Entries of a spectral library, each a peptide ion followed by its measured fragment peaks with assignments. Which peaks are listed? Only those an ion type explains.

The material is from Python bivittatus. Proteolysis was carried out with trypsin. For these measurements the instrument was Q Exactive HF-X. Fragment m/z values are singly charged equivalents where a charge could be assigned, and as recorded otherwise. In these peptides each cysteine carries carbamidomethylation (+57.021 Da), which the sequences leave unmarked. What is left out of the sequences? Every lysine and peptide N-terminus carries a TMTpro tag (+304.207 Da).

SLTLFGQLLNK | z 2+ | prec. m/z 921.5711
(120.081, 5)[imm F] (186.087, 2)[GQ internal] (299.172, 2)[GQL internal] (305.214, 22)[tag ion] (333.156, 3)[FGQ internal] (364.251, 4)[a1] (392.246, 27)[b1] (446.241, 2)[LFGQ internal] (451.320, 33)[y1] (477.335, 6)[a2]
(487.319, 5)[b2-H2O] (505.330, 19)[b2] (548.337, 2)[y2-NH3] (565.363, 33)[y2] (578.384, 3)[a3] (588.370, 6)[b3-H2O] (606.378, 35)[b3] (661.420, 1)[y3-NH3] (678.447, 26)[y3] (691.467, 7)[a4]
(701.452, 12)[b4-H2O] (719.462, 33)[b4] (791.531, 21)[y4] (838.535, 5)[a5] (866.531, 26)[b5] (902.563, 3)[y5-NH3] (912.565, 5)[prec-H2O++] (919.591, 5)[y5] (923.552, 14)[b6] (959.587, 2)[y6-NH3]
(976.611, 28)[y6] (1023.614, 5)[a7] (1051.610, 36)[b7] (1106.651, 3)[y7-NH3] (1123.679, 24)[y7] (1136.702, 3)[a8] (1146.682, 2)[b8-H2O] (1164.695, 27)[b8] (1236.767, 11)[y8] (1249.784, 1)[a9]
(1277.779, 14)[b9] (1320.792, 1)[y9-NH3] (1337.812, 10)[y9] (1391.822, 7)[b10] (1450.894, 4)[y10] (1842.133, 100)[prec]
Estimated confidence: 99%

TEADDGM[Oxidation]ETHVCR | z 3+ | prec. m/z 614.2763
(110.072, 75)[imm H] (112.087, 18)[imm R-NH3] (157.108, 13)[y1-H2O] (158.093, 11)[y1-NH3] (175.119, 79)[y1] (286.142, 38)[y4++] (305.215, 31)[tag ion] (335.150, 56)[y2] (336.666, 17)[y5++] (392.181, 7)[y6-H2O++]
(406.262, 24)[b1] (434.219, 57)[y3] (535.304, 50)[b2] (571.276, 100)[y4] (606.340, 35)[b3] (672.324, 57)[y5] (703.358, 9)[b4-H2O] (721.367, 43)[b4] (783.358, 13)[y6-H2O] (801.367, 50)[y6]
(836.394, 48)[b5] (884.403, 11)[y7-CH4SO] (893.416, 57)[b6] (941.428, 30)[y8-CH4SO] (976.454, 12)[b7-CH4SO] (1056.452, 15)[y9-CH4SO]
Estimated confidence: 99%

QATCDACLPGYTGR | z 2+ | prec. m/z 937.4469
(112.087, 6)[imm R-NH3] (175.119, 21)[y1] (232.140, 10)[y2] (305.214, 23)[tag ion] (318.145, 8)[PGY internal] (333.188, 13)[y3] (405.278, 22)[a1] (419.192, 7)[PGYT internal] (433.273, 89)[b1] (476.315, 7)[a2]
(496.252, 6)[y4] (504.310, 33)[b2] (553.273, 8)[y5] (605.358, 21)[b3] (633.299, 29)[y6-NH3] (650.326, 100)[y6] (763.410, 19)[y7] (765.386, 7)[b4] (880.415, 75)[b5] (923.441, 7)[y8]
(951.452, 22)[b6] (994.477, 77)[y9] (1083.487, 14)[a7] (1109.504, 15)[y10] (1111.483, 50)[b7] (1196.571, 10)[a8] (1224.567, 44)[b8]
Estimated confidence: 99%

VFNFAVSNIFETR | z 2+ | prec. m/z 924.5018
(112.087, 2)[imm R-NH3] (120.081, 7)[imm F] (158.092, 3)[y1-NH3] (175.119, 11)[y1] (259.140, 3)[y2-NH3] (276.167, 20)[y2] (305.215, 13)[tag ion] (315.166, 2)[SNI internal] (376.288, 16)[a1] (404.283, 28)[b1]
(523.357, 1)[a2] (535.251, 2)[y4-NH3] (551.352, 8)[b2] (552.279, 2)[y4] (665.360, 2)[y5] (665.396, 8)[b3] (762.381, 2)[y6-NH3] (779.405, 2)[y6] (784.470, 3)[a4] (812.464, 8)[b4]
(866.435, 8)[y7] (883.500, 17)[b5] (915.499, 2)[prec-H2O++] (954.572, 1)[a6] (965.504, 6)[y8] (982.568, 8)[b6] (1036.542, 10)[y9] (1069.597, 2)[b7] (1165.626, 1)[b8-H2O] (1183.613, 11)[y10]
(1280.628, 2)[y11-NH3] (1296.734, 2)[b9] (1297.650, 12)[y11] (1427.698, 1)[y12-NH3] (1444.722, 34)[y12] (1572.830, 2)[b11] (1847.996, 100)[prec]
Estimated confidence: 99%